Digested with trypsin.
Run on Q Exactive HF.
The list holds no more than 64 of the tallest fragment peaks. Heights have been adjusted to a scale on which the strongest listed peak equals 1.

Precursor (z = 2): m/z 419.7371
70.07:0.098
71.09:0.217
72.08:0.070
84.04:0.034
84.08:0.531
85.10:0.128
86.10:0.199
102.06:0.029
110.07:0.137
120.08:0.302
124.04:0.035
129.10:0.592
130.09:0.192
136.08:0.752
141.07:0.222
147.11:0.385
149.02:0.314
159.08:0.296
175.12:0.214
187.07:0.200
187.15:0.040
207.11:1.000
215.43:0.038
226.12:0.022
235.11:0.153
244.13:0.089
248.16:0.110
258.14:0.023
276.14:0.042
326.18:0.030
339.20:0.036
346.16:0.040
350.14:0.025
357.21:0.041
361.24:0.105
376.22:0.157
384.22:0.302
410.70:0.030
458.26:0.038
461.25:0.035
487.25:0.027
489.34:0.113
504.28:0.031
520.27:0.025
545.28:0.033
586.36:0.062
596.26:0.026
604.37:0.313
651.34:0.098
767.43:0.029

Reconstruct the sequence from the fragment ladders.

The precursor at m/z 419.7371, charge 2+, has a neutral mass of 837.460 Da.

y series (read from the C-terminus; start 19.018, water plus a proton):
y1 147.11: +128.09 = K
y2 248.16: +101.05 = T
y3 361.24: +113.08 = L/I
y4 489.34: +128.10 = K
y5 604.37: +115.03 = D
y6 767.43: +163.06 = Y
Mass difference, last y ion to MH+: 71.04 = A

b-ion ladder, read starting at the N-terminus, from a single proton (1.007):
b2 235.11: +234.10 = possibly A + Y, or F + S, or H + P (order not shown)
b3 350.14: +115.03 = D

Match: AYDKLTK, calculated mass 837.460 Da. The steps do not tell L from I, so the letters chosen there are not shown by the ladders.

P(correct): 99%
Explained peaks: 84.08 [immonium K-NH3]; 86.10 [immonium L/I]; 129.10 [y1-H2O]; 130.09 [y1-NH3]; 136.08 [immonium Y]; 147.11 [y1]; 207.11 [a2]; 235.11 [b2]; 244.13 [int DK]; 248.16 [y2]; 350.14 [b3]; 357.21 [int DKL]; 361.24 [y3]; 384.22 [y6++]; 458.26 [int DKLT]; 489.34 [y4]; 520.27 [int YDKL]; 586.36 [y5-H2O]; 604.37 [y5]; 767.43 [y6]